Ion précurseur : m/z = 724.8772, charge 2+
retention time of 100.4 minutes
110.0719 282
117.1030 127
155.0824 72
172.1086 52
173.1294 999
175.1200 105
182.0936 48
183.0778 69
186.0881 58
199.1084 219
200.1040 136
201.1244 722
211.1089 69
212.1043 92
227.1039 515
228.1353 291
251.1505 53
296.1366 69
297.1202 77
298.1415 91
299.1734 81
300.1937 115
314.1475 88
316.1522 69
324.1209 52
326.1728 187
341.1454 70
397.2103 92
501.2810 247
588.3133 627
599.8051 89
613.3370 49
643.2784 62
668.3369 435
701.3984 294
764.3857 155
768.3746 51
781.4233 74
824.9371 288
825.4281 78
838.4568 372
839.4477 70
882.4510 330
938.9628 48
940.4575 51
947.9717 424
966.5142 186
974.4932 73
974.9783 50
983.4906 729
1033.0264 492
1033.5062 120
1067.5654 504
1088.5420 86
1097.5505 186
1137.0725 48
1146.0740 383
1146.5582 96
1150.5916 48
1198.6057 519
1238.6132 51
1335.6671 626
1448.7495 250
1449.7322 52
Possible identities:
1. IHMTQHISPTQR (99%)
PTMs: none; Molecular formula: C61H101N21O18S; Precursor mass error: +3.1 ppm; Intensity explained: 35%; Protein: Acetyl-CoA carboxylase 1 (ACACA, Q13085); Position in protein: 2320-2331; Organism: Homo sapiens; Precursor neutral mass: 1447.740 Da; Cleavage: one end was not made by the enzyme
Assignments: 175.1200: y1, 501.2810: y4, 588.3133: y5, 701.3984: y6, 838.4568: y7, 966.5142: y8, 1067.5654: y9, 1198.6057: y10, 599.8051: y10^2, 1335.6671: y11, 668.3369: y11^2, 251.1505: b2, 1448.7495: prec, 110.0719: imm(H)

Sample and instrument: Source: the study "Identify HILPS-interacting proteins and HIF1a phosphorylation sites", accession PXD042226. The sample derives from Homo sapiens. Conditions of this sample: material: RNA pull-down eluate; treatment: bait: biotinylated antisense HILPS RNA (control). The digest was prepared with trypsin. These are HCD spectra acquired on Q Exactive.